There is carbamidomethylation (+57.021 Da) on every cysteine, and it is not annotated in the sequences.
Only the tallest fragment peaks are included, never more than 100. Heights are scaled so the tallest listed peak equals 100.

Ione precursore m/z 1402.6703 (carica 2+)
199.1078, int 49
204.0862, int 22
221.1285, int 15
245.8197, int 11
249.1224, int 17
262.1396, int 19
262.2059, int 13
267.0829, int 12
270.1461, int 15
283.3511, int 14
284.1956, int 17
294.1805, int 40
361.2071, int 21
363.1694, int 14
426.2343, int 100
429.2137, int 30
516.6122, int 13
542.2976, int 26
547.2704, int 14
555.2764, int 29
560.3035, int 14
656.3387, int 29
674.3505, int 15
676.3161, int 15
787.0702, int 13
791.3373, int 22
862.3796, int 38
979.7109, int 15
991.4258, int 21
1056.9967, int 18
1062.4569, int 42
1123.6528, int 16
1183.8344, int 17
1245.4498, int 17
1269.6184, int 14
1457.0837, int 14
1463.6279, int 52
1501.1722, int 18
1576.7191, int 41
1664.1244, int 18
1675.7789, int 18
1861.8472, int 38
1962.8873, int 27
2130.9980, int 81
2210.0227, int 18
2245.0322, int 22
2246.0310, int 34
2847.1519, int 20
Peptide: TFPTINPATGEVICQIAEADEADVDK
Est. probability: 0.99
Lower-ranked matches: n/a
Elemental formula: C120H190N30O45S | Calculated mass: 2803.3222 Da | Mass error: +1.4 ppm | Matched intensity: 73% | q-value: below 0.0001 | Protein match: aldehyde dehydrogenase (NAD(+)) (LOC127367446, A0A8C4I7D7) | Location: 90-115 | Observed mass: 2803.326 Da
Explained peaks:
ion	m/z
y2	262.1396
y3	361.2071
y5	547.2704
y6	676.3161
y7	791.3373
y8	862.3796
y9	991.4258
y10	1062.4569
y13	1463.6279
y14	1576.7191
y15	1675.7789
y17	1861.8472
y18	1962.8873
y20	2130.9980
y21	2245.0322
b2	249.1224
b5	560.3035
b6	674.3505
y20-H2O(2+)	1056.9967
y24-H2O(2+)	1269.6184
b4-H2O	429.2137
b5-H2O	542.2976
b6-H2O	656.3387
a2	221.1285
int. PT	199.1078
int. PAT	270.1461
int. PTIN	426.2343
int. PATGEV	555.2764
y21 M+1	2246.0310

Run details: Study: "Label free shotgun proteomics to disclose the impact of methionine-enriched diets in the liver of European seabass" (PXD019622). Organism of origin: Dicentrarchus labrax. The sample: material: liver; time: 85 days of feeding. Protein digestion was performed with trypsin. The peptides were measured on Q Exactive.